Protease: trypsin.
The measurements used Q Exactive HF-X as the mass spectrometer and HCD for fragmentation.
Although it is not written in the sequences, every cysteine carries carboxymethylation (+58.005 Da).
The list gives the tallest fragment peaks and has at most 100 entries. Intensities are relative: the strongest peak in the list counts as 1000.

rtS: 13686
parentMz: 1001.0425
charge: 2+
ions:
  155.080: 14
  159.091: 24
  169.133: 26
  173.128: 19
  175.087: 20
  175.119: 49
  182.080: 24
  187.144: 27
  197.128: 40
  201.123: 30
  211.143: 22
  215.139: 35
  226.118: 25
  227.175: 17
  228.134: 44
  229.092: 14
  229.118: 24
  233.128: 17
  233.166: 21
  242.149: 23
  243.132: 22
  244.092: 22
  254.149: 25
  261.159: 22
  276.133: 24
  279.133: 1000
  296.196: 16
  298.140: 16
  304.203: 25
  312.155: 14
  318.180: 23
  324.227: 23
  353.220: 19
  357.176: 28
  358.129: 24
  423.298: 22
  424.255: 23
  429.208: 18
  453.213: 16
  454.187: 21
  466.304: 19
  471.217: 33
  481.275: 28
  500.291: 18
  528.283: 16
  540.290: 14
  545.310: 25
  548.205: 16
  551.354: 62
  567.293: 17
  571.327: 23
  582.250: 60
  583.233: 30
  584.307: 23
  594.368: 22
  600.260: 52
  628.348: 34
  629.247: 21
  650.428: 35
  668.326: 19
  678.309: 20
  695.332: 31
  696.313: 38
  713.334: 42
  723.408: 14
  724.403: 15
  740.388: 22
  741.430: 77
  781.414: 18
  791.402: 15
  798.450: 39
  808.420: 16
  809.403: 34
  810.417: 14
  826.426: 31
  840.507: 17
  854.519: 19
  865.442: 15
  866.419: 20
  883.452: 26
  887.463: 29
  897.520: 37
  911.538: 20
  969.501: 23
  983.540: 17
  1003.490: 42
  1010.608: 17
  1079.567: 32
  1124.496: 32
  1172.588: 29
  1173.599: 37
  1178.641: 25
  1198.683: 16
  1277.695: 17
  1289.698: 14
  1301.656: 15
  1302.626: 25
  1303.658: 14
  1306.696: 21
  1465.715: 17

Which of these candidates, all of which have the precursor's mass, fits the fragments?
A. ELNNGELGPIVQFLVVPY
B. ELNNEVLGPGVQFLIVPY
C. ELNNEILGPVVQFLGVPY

C (ELNNEILGPVVQFLGVPY). For the b and y ions, the match counts are 5 for A, 6 for B and 11 for C.

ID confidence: near certain
Assigned peaks: 279.133 -> y2+, 582.250 -> b5-H2O+, 600.260 -> b5+, 228.134 -> int LN, 197.128 -> int PV, 696.313 -> b6-NH3+, 215.139 -> a2+, 809.403 -> b7-NH3+, 471.217 -> b4+, 1079.567 -> b10+, 826.426 -> b7+, 695.332 -> b6-H2O+, 583.233 -> b5-NH3+, 357.176 -> b3+, 169.133 -> int PV-CO, 883.452 -> b8+, 1178.641 -> b11+, 254.149 -> int GPV, 182.080 -> y1+, 276.133 -> int QF, 318.180 -> int FLG, 424.255 -> int PVVQ, 243.132 -> b2+, 261.159 -> int FL, 244.092 -> int NE, 454.187 -> b4-NH3+, 1306.696 -> b12+, 233.166 -> int FL-CO, 866.419 -> b8-NH3+, 353.220 -> int GPVV, 227.175 -> int IL, 808.420 -> b7-H2O+, 453.213 -> b4-H2O+, 296.196 -> int PVV, 865.442 -> b8-H2O+, 229.092 -> int NN, 155.080 -> int GP